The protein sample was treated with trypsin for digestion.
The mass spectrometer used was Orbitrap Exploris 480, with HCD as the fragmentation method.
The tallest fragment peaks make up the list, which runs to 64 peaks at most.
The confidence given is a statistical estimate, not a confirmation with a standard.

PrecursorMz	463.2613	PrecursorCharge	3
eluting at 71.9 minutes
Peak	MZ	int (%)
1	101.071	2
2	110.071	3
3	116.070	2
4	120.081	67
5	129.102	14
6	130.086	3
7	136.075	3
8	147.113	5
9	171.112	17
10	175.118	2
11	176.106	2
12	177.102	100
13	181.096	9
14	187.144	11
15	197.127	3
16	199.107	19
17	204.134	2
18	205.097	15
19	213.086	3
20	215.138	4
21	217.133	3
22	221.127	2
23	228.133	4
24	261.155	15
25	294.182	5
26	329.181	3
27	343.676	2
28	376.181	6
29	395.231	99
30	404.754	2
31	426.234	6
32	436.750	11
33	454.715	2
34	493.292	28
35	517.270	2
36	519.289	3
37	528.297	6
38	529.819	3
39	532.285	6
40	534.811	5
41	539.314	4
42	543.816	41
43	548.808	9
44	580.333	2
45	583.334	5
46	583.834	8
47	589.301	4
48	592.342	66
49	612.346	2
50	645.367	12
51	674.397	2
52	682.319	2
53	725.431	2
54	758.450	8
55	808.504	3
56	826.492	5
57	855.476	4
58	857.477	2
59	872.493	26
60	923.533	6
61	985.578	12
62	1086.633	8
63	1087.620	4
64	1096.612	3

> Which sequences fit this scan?
GFPTINILRN(+0.98)GGK
Estimated probability: 99%

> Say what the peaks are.
imm(F) at 120.081, y1-18 at 129.102, y1-17 at 130.086, y1 at 147.113, int. PT-28 at 171.112, a2 at 177.102, int. PT-18 at 181.096, int. TI-28 at 187.144, int. TI-18 at 197.127, int. PT at 199.107, y2 at 204.134, b2 at 205.097, int. TI at 215.138, int. IN at 228.133, y3 at 261.155, int. TIN at 329.181, y4 at 376.181, y11^3 at 395.231, int. PTIN at 426.234, y8^2 at 436.750, y9^2 at 493.292, y5 at 532.285, y10-18^2 at 534.811, int. PTINI at 539.314, y10^2 at 543.816, y11-18^2 at 583.334, y11-17^2 at 583.834, y11^2 at 592.342, y6 at 645.367, y7 at 758.450, y8 at 872.493, y9 at 985.578, y10 at 1086.633